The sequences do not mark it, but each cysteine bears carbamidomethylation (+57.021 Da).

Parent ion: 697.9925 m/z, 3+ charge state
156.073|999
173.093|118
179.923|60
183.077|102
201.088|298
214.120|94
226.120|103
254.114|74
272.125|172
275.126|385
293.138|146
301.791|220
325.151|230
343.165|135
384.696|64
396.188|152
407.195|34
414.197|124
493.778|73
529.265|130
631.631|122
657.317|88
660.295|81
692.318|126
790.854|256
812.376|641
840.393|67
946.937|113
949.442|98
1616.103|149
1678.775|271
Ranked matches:
1. EAAAAVDKGTGGDHPADVHHH | very likely
PTMs: none
Calculated mass: 2090.9518 Da
Precursor error: +1.8 ppm
Intensity explained: 59%
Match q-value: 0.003
Species: Sordaria macrospora
Precursor neutral mass: 2090.956 Da
Termini: one end was not made by the enzyme
Stretches of unproven order: E1-A2, V6-D13, P15-D17, V18-H19
Fragment matches:
ion	m/z
y2 +HH	293.14
y4 +VH	529.27
y7 +PAD	812.38
y8 +H	949.44
y16	1678.78
b2 +EA	201.09
b3 +A	272.13
b4 +A	343.17
b5 +A	414.20
y2-H2O	275.13
b2-H2O	183.08
b3-H2O	254.11
b4-H2O	325.15
b5-H2O	396.19
a2	173.09
prec-NH3+++	692.32
int(AAA)	214.12
int(PADVHH)	657.32

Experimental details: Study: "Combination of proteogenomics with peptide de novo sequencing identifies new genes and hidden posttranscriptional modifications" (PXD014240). The sample was prepared from Sordaria macrospora. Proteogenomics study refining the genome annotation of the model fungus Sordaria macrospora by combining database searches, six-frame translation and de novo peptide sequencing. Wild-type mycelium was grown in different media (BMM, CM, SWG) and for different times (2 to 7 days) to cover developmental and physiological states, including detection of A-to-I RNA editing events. Peptides were generated by digestion with trypsin.